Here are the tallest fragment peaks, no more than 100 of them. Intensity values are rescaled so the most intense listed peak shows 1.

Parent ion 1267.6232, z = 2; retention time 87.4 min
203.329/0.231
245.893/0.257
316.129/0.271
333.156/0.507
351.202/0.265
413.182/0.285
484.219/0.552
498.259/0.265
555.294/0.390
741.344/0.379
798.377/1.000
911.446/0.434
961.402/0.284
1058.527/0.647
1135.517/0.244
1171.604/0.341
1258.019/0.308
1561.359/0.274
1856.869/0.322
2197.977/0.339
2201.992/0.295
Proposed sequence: QGFPAITDTGIM(ox)DIFLGGEGFGFK (90%)
Mods: oxidation on M12 | Elemental formula: C117H172N26O35S | Error: +4.7 ppm | Explained intensity: 64% | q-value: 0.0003 | Protein: Uncharacterized protein (ASPBRDRAFT_119451, A0A1L9USW0) | Position in protein: 576-599 | Neutral mass: 2533.232 Da | Residues whose order the peaks leave open: Q1-F3, P4-D13, G18-E19, G20-F21, G22-K24
Peak labels: [(798.377, "y8"), (1058.527, "y10"), (484.219, "b5-17"), (333.156, "b3"), (911.446, "y9"), (555.294, "y5"), (741.344, "y7"), (1171.604, "y11"), (413.182, "b4-17"), (316.129, "b3-17"), (351.202, "y3")]

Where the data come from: The sample originates from Aspergillus brasiliensis CBS 101740. Sample conditions: strain: CBS 101740; material: conidia; treatment: pulsed light; dose: 1.24 J/cm2. Digestion of the proteins employed trypsin. Run on Q Exactive HF.